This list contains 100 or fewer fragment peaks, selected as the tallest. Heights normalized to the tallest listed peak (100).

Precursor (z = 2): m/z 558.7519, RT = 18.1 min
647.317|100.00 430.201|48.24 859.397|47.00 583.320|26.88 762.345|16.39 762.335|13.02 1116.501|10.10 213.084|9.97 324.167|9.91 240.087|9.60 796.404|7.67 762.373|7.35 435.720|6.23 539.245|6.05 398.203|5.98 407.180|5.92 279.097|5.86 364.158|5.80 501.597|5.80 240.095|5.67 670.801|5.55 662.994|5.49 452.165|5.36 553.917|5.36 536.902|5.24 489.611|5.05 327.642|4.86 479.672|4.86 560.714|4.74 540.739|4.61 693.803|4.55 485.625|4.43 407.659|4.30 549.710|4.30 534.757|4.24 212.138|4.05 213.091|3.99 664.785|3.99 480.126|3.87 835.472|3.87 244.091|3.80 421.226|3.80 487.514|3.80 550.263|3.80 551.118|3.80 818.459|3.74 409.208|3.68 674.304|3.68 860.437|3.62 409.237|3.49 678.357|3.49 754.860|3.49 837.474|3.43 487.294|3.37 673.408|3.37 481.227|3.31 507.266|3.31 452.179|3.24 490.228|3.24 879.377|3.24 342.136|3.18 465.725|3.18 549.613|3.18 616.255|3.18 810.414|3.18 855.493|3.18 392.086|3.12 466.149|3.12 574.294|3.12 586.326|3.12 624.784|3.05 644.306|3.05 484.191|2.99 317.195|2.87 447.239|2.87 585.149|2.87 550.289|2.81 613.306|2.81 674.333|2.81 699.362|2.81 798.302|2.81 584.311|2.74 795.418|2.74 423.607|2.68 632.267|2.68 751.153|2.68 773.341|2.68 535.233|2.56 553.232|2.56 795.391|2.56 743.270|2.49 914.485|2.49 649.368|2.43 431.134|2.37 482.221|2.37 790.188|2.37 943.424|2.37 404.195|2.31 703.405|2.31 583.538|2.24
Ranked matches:
* EGAPDPEVM(+15.99)R | very high
Chemical formula: C45H73N13O18S
Protein: Conserved transmembrane protein (CCNA_02680, A0A0H3C9N7)
Protein positions: 62-71
Neutral mass: 1115.489 Da
Stretches of unproven order: E1-G2, V8-R10
Matched peaks: b3-H2O 240.095; y5++ 324.167; y7-CH4SO++ 398.203; y3-NH3 404.195; y3 421.226; y7++ 430.201; b5-H2O 452.179; y8++ 465.725; y4 550.263; y5-CH4SO 583.320; y5 647.317; y6 762.345; y7 859.397; p 1116.501

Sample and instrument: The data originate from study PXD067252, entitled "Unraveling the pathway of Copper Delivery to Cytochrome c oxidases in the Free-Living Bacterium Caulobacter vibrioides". The biological material was derived from Caulobacter vibrioides NA1000. Sample conditions: strain: NA1000; material: whole cells. Digest: trypsin. The mass spectrometer was timsTOF Pro.